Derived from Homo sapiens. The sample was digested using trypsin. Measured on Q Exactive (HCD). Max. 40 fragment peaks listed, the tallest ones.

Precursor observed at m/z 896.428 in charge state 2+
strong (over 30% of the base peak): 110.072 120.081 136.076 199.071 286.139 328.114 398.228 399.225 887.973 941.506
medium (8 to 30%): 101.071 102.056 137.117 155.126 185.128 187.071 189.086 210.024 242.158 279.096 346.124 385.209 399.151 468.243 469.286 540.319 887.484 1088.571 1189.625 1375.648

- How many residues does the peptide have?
  Residues: 17.

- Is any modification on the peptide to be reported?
  Yes, list a heavy SILAC label on K17.

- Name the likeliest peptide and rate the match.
  DTEAGETFSSVQANLSK(+8.01)
Est. probability: 0.99

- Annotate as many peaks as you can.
  m/z 155.126: y1 +K(+8.01)
m/z 242.158: y2 +S
m/z 469.286: y4 +NL
m/z 540.319: y5 +A
m/z 941.506: y9
m/z 1088.571: y10 +F
m/z 1189.625: y11 +T
m/z 346.124: b3 +DTE
m/z 137.117: y1-18
m/z 199.071: b2-18
m/z 328.114: b3-18
m/z 399.151: b4-18
m/z 189.086: a2
m/z 187.071: GE internal
m/z 101.071: imm(Q)
m/z 102.056: imm(E)
m/z 120.081: imm(F)